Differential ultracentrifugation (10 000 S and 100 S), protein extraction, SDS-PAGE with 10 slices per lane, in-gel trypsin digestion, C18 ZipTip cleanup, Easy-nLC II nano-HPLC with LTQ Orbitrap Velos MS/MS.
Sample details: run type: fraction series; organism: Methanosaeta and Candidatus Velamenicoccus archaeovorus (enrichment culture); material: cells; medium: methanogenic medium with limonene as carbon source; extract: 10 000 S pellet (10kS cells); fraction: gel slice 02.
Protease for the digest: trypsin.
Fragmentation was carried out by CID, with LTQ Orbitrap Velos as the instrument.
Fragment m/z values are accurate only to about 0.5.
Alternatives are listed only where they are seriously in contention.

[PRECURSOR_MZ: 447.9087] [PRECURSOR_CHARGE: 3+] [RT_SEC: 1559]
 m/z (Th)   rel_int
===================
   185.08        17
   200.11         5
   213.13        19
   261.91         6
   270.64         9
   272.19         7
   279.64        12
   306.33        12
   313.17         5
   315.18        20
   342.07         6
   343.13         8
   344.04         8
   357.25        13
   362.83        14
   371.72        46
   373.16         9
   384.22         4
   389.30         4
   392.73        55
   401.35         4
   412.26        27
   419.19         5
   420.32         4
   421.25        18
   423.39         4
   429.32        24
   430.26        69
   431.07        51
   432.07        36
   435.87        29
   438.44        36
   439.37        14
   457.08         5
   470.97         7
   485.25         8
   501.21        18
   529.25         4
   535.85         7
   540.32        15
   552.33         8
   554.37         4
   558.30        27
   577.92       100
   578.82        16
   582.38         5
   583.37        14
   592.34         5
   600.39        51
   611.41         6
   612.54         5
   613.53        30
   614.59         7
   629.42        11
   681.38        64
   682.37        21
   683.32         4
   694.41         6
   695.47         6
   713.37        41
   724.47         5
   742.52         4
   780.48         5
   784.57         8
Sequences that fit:
  ASDQVVIAQGTPR | near certain, 99%
Molecular formula: C56H96N18O20
Theoretical neutral mass: 1340.7048 Da
Precursor error: -0.4 ppm
Share of listed intensity explained: 46%
Precursor neutral mass: 1340.704 Da
Order taken from the database: A1-S2, D3-Q4, P12-R13
Peak labels: 272.19 y_2, 279.64 y_5²⁺, 306.33 y_6-H2O²⁺, 315.18 y_6²⁺, 357.25 b_7²⁺, 362.83 y_7-H2O²⁺, 371.72 y_7²⁺, 373.16 y_3, 392.73 b_8²⁺, 412.26 y_4-H2O or y_8-H2O²⁺, 421.25 y_8²⁺, 430.26 y_4, 470.97 y_9²⁺, 485.25 b_10²⁺, 501.21 b_5, 535.85 b_11²⁺, 540.32 y_5-H2O, 558.30 y_5, 583.37 y_11-H2O²⁺ or b_6-NH3, 592.34 y_11²⁺, 600.39 b_6, 629.42 y_6, 713.37 b_7, 742.52 y_7, 784.57 b_8